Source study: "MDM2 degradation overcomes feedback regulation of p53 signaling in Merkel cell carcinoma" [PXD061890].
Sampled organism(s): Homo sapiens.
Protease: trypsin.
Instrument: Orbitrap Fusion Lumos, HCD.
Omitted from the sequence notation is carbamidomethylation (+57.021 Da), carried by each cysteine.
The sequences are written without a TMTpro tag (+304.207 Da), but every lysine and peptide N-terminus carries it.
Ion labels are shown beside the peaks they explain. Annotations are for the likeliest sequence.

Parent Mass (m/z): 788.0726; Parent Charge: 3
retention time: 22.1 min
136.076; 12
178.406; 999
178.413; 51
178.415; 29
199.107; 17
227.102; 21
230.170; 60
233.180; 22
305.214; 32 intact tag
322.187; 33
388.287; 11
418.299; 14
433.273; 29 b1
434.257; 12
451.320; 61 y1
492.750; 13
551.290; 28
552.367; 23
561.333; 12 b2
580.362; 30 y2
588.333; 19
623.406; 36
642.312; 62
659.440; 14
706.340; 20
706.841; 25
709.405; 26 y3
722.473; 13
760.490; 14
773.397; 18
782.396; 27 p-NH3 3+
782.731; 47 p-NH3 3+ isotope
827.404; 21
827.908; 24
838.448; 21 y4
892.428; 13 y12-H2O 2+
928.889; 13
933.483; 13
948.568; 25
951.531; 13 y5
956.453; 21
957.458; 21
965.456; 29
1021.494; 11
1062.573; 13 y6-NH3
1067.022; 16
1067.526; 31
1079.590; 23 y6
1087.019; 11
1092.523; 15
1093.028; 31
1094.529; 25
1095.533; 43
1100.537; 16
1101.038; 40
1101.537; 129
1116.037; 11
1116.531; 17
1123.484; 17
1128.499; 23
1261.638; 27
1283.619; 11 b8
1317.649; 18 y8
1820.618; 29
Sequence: QQNQEITDQLEEEK, carrying a sodium ion in place of a proton (+21.982 Da) at an undetermined site, probability 40%
Neutral mass: 2361.196 Da